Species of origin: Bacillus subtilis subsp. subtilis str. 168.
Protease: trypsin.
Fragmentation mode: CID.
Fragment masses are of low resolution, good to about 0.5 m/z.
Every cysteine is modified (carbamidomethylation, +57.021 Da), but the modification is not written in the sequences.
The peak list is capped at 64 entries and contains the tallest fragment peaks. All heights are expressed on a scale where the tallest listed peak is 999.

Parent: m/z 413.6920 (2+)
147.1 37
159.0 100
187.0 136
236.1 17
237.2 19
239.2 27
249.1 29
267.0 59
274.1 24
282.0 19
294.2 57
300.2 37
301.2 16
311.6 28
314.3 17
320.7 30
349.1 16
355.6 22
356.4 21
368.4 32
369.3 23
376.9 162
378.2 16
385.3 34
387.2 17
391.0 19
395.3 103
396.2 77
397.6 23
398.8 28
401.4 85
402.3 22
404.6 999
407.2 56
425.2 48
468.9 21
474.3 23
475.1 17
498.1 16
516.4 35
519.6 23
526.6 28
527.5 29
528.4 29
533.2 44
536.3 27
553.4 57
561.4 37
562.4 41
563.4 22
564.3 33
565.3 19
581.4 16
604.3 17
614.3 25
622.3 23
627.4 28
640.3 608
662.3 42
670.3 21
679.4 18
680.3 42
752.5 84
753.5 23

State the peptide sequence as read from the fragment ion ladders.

The precursor at m/z 413.6920, charge 2+, has a neutral mass of 825.369 Da.

y series, reading in from the C-terminus, initial value water plus a proton (19.018):
y1 147.1: +128.1 = K/Q
y2 294.2: +147.1 = F
y3 425.2: +131.0 = M
y4 553.4: +128.2 = K/Q
y5 640.3: +86.9 = S
Subtracting the last y ion from MH+: 186.1 = a gap that could be W, or A + D, or E + G, or S + V

b series, N-terminal end first, starting from the mass of a proton (1.007):
b(n) 187.0: +186.0 = a gap that could be W, or A + D, or E + G, or S + V
b(n) 274.1: +87.1 = S
b(n) 533.2: +259.1 = a gap that could be C(+57.02) + V, or K/Q + M
b(n) 680.3: +147.1 = F
(MH+ - H2O) less the final b ion: 128.1 = K/Q

The steps fix (186.0 Da)S(K/Q)MF(K/Q), where a mass stands for residues that they leave open.

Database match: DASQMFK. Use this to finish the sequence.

The gap of 186.0 is DA, calculated 186.064.
The peptide's calculated mass is 825.369 Da.

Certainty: 99%
Peak labels:
* 147.1 = y1
* 294.2 = y2
* 425.2 = y3
* 553.4 = y4
* 640.3 = y5
* 187.0 = b2
* 274.1 = b3
* 533.2 = b5
* 680.3 = b6
* 407.2 = y3-H2O
* 536.3 = y4-NH3
* 622.3 = y5-H2O
* 662.3 = b6-H2O
* 159.0 = a2
* 404.6 = precursor-H2O++